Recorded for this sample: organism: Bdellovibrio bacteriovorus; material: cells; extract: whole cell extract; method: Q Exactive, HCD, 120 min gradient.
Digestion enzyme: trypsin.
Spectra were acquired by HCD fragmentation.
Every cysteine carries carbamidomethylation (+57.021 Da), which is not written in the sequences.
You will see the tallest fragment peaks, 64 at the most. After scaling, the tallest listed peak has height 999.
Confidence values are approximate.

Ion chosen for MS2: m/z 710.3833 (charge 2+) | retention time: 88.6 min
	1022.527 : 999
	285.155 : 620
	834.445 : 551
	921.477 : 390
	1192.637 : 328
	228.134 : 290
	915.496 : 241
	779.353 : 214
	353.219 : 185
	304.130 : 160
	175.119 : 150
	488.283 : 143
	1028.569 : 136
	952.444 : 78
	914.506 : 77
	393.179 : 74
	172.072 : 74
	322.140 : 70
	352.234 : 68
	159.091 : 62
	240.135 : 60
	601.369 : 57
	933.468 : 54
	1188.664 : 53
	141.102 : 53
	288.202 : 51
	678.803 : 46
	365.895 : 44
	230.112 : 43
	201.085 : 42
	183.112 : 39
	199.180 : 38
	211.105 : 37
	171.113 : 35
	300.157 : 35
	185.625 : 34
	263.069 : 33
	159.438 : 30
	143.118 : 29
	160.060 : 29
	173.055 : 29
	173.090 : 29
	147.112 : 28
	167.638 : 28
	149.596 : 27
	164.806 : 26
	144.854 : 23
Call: INGITSPNAYTLR (confident)
Modified residues: none | Chemical formula: C62H102N18O20 | Precursor error: +0.2 ppm | Explained intensity: 60% | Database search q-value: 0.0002 | Source protein: Lipoprotein (B9G79_03660, A0A1Z3N5N9) | Location: 54-66 | Taxon: Bdellovibrio bacteriovorus
Marked peaks:
int(GI-CO) 143.118
int(GI) 171.113
int(NG) 172.072
y1 175.119
b2-NH3 211.105
b2 228.134
b3 285.155
y2 288.202
y7 834.445
y8 921.477
y9 1022.527
y11 1192.637